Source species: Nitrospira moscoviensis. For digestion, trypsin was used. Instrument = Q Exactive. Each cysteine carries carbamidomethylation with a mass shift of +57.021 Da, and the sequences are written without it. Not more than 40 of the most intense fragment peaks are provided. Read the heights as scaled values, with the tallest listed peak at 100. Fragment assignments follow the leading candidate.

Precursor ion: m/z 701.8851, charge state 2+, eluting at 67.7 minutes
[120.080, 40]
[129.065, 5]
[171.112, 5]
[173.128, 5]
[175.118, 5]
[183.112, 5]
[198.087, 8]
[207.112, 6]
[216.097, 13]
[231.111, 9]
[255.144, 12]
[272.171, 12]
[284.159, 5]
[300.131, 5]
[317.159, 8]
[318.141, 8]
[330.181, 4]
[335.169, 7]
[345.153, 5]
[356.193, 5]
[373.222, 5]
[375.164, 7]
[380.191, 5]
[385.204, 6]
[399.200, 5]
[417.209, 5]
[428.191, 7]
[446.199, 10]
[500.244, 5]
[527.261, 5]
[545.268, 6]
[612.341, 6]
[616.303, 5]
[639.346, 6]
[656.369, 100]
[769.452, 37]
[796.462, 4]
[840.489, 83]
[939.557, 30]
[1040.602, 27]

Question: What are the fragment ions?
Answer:
175.118	y1 +R
272.171	y2 +P
373.222	y3 +T
656.369	y6 +PSV
769.452	y7 +L
840.489	y8 +A
939.557	y9 +V
1040.602	y10 +T
129.065	b2 +AG
216.097	b3 +S
255.144	y2-NH3
356.193	y3-NH3
639.346	y6-NH3
198.087	b3-H2O
345.153	b4-H2O
446.199	b5-H2O
545.268	b6-H2O
616.303	b7-H2O
171.112	int VA
284.159	int PSV
385.204	int PSVT
120.080	imm. F

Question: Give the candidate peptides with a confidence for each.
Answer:
- AGSFTVALPSVTPR | 99%

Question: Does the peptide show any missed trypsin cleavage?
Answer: No.

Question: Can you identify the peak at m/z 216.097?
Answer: m/z 216.097 = b3; the first 3 residues (AGS), charge 1+.